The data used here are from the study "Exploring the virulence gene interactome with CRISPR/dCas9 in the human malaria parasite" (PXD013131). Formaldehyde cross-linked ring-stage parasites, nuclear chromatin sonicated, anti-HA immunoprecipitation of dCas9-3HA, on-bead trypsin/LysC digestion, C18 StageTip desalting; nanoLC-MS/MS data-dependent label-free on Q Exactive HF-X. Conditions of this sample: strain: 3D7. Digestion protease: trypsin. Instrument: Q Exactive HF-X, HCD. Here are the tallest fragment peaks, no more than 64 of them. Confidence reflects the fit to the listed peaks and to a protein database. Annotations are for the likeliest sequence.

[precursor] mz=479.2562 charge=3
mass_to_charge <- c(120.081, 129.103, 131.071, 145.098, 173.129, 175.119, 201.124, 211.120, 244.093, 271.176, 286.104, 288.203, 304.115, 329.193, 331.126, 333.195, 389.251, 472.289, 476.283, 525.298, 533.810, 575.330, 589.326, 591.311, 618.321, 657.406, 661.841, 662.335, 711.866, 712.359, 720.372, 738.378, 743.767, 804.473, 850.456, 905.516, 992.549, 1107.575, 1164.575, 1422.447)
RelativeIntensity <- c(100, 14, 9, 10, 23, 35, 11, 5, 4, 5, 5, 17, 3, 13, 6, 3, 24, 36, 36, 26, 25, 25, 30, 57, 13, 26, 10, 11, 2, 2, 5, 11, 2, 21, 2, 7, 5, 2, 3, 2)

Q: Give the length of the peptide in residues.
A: Residues: 14.

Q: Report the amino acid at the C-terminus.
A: Residue: arginine (R).

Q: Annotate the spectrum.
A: 175.119 = y1 +R, 472.289 = y4 +PTV, 657.406 = y6 +GK, 804.473 = y7 +F, 905.516 = y8 +T, 992.549 = y9 +S, 1107.575 = y10 +D, 618.321 = y12²⁺ +AG, 661.841 = y13²⁺ +S, 201.124 = b2 +LS, 173.129 = a2, 244.093 = internal-AGD, 286.104 = internal-DST-H2O, 304.115 = internal-DST, 331.126 = internal-SAGD, 333.195 = internal-FGK, 120.081 = immonium F

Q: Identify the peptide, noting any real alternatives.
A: LSAGDSTFGKPTVR
Probability: 0.99

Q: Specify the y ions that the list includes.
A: y1, y4, y6, y7, y8, y9, y10, y12 and y13.

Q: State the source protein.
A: Pv-fam-g protein (PF3D7_1455300, Q8IKS5), residues 13 to 26.

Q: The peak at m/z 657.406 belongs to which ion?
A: The ion y6 gives the peak at m/z 657.406; it corresponds to the last 6 residues (GKPTVR), charge 1+.

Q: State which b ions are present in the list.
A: b2.